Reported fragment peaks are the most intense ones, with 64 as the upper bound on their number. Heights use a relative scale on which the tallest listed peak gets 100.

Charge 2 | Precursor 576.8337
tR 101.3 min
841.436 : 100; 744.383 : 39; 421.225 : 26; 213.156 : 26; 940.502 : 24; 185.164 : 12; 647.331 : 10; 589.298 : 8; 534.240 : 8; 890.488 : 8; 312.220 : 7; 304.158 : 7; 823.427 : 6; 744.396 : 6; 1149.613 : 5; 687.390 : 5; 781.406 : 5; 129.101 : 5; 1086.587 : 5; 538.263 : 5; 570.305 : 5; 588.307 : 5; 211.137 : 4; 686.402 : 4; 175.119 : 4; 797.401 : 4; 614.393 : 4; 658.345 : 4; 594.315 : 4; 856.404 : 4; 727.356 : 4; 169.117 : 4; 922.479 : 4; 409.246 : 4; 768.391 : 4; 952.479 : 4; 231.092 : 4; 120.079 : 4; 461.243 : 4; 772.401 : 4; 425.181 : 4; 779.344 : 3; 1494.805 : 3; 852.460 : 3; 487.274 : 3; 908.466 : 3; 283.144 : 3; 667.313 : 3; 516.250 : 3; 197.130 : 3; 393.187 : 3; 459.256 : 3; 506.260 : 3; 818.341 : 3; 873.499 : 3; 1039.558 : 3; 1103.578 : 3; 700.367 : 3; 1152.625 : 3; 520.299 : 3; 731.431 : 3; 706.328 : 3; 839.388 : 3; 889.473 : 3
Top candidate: LVVPPLTEER
Conf.: firm
Calculated monoisotopic mass: 1151.6550 Da
Mass error: -1.9 ppm
Matched intensity: 59%
Bonds covered: 8 of 9
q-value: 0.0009
Residues the ladder does not order: T7-E8
Peak assignments: {"y(7)": 841.436, "y(6)": 744.383, "y(7)^2": 421.225, "b(2)": 213.156, "y(8)": 940.502, "a(2)": 185.164, "y(5)": 647.331, "y(4)": 534.240, "y(2)": 304.158, "y(7)-H2O": 823.427, "y(1)": 175.119, "y(6)-NH3": 727.356, "y(8)-H2O": 922.479, "y(4)-H2O": 516.250, "y(9)": 1039.558, "y(9)^2": 520.299}

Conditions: Digested with trypsin. Spectrometer: TripleTOF 5600.